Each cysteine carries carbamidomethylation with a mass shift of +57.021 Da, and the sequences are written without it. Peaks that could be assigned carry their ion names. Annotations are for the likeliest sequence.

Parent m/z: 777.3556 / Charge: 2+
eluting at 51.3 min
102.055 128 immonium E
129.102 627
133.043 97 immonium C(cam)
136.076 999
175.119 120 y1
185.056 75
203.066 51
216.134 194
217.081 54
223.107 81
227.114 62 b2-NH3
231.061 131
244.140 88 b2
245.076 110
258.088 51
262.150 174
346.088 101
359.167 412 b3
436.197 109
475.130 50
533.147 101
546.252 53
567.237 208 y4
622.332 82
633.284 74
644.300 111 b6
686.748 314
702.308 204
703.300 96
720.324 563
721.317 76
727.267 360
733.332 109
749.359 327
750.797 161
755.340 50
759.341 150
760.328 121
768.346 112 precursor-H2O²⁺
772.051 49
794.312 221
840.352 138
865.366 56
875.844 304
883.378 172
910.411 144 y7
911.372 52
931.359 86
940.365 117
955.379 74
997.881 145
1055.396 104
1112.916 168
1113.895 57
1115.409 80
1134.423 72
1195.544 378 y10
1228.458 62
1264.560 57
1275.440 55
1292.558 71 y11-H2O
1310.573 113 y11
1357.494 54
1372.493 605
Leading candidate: SRN[Deamidated]GIDETICTMR
Est. probability: 70%
Close rivals: other (30%)

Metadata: Experimental condition: material: tempeh; extract: SDS lysate, S-Trap tryptic peptides. enzyme=trypsin. Fragmentation was carried out by HCD, with Orbitrap Exploris 480 as the instrument.